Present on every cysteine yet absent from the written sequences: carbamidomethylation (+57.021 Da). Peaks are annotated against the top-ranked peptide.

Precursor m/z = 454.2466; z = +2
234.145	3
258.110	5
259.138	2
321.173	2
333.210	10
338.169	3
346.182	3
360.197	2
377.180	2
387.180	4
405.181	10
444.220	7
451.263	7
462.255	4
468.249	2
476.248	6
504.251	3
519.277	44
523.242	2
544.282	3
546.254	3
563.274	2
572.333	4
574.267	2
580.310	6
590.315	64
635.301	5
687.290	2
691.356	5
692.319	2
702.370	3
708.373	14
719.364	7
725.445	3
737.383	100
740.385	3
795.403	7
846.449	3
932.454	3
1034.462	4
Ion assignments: 234.145: y2 +SK | 333.210: y3 +V | 462.255: y4 +E | 519.277: y5 +G | 590.315: y6 +A | 737.383: y7 +F | 258.110: int AGE
Rank 1: AVFAGEVSK, probability 99%
PTMs: none
Formula: C41H66N10O13
Mass error: -2.7 ppm
Intensity explained: 62%
Bond coverage: 6 of 8
Taxon: Flavobacterium johnsoniae
Measured neutral mass: 906.479 Da
Residues whose order the peaks leave open: A1-V2, S8-K9

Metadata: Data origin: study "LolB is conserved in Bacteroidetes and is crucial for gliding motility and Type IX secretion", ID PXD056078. Taxon: Flavobacterium johnsoniae. Enzymatic digestion was performed using trypsin. For these measurements the instrument was timsTOF Pro.